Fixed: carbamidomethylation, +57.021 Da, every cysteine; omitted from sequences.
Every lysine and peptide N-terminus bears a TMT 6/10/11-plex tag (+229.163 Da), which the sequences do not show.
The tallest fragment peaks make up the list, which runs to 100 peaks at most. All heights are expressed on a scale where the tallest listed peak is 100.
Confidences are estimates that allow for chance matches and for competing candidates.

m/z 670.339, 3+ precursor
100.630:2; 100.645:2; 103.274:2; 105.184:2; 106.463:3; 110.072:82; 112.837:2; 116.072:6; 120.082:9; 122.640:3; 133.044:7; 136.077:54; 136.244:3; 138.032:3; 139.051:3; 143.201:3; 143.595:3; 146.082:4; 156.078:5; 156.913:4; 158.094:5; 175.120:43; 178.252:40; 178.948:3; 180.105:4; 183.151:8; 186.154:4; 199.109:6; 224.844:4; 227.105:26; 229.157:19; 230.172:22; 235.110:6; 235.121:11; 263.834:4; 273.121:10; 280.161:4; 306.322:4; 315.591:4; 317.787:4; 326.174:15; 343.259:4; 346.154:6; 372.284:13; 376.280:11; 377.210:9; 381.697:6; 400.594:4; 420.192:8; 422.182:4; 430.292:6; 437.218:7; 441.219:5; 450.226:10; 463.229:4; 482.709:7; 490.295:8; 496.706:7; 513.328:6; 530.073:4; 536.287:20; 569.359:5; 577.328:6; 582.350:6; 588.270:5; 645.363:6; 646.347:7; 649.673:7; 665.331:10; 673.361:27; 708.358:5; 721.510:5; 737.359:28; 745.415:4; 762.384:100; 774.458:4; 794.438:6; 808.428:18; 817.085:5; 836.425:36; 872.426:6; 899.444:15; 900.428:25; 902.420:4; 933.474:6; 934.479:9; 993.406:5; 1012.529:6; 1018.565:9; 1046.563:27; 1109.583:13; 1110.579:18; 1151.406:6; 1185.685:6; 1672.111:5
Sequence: M(ox)ISCYPIHPEVFDR - confident, 99%
PTMs: oxidation on M1; Monoisotopic mass: 2007.9749 Da; Source protein: Swt1-like HEPN domain-containing protein (Dhaf_0639, B8FV58); Position in protein: 519-532; Observed mass: 2007.995 Da
Fragment annotation:
- 175.12: y1
- 437.22: y3
- 536.29: y4
- 665.33: y5
- 762.38: y6
- 381.70: y6²⁺
- 899.44: y7
- 450.23: y7²⁺
- 1012.53: y8
- 1109.58: y9
- 377.21: b1
- 490.30: b2
- 577.33: b3
- 737.36: b4
- 900.43: b5
- 158.09: y1-NH3
- 273.12: y2-NH3
- 420.19: y3-NH3
- 441.22: y7-H2O²⁺
- 513.33: b3-CH4SO
- 673.36: b4-CH4SO
- 836.43: b5-CH4SO
- 933.47: b6-CH4SO
- 1046.56: b7-CH4SO
- 872.43: a5
- 199.11: internal PE-CO
- 227.11: internal PE
- 235.12: internal HP
- 326.17: internal PEV
- 588.27: internal PEVFD
- 110.07: imm(H)
- 120.08: imm(F)
- 133.04: imm(C(cam))
- 136.08: imm(Y)
- 230.17: cleaved tag

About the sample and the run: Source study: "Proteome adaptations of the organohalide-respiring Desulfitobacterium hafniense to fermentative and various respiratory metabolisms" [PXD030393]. In terms of species, the sample is from Desulfitobacterium hafniense DCB-2. Sample conditions: strain: DCB-2; material: cells; extract: OFF-Gel peptide fraction; fraction: 04. Proteolytic enzyme: trypsin. The instrument in this experiment was Orbitrap Fusion Lumos; ions were fragmented by HCD.